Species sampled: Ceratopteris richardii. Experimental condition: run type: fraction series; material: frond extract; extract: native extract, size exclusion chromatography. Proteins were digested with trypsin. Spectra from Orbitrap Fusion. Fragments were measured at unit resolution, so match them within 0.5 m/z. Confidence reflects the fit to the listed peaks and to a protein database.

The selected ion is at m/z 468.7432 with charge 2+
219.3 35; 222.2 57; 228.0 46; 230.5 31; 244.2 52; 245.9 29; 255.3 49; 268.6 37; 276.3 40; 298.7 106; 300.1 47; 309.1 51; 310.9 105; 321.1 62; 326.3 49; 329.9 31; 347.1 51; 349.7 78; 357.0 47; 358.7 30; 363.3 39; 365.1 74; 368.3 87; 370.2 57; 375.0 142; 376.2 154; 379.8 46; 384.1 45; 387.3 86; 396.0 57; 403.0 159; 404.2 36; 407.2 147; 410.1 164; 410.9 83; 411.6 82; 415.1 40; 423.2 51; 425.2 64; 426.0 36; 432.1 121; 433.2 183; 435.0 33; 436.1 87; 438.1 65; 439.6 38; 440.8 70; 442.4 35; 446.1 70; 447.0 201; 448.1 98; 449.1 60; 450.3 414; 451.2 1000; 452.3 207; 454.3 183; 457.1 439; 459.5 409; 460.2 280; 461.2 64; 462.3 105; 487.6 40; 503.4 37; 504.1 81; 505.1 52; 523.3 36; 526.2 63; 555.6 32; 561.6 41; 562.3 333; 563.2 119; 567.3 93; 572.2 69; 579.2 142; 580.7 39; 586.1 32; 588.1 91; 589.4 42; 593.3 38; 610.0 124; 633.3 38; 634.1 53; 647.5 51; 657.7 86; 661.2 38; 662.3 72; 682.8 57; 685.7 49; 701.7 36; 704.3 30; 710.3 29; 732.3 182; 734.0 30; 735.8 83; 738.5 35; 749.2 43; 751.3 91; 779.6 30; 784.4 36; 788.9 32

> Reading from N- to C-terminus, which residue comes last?
K (lysine).

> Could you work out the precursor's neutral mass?
In daltons, 935.472, from (m/z − 1.00728) × 2.

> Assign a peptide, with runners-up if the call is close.
  GFAVEGTAGK [very high]

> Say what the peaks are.
376.2	y4
433.2	y5
459.5	parent-H2O 2+
504.1	b5
562.3	y6
563.2	y6 isotope
662.3	b7
732.3	y8

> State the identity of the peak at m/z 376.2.
The peak at m/z 376.2 is assigned to y4, which represents the last 4 residues (TAGK), charge 1+.

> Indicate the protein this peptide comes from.
Phosphotransferase (KP509_23G007200, A0A8T2RWN8), residues 252 to 261.

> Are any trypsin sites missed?
No missed sites.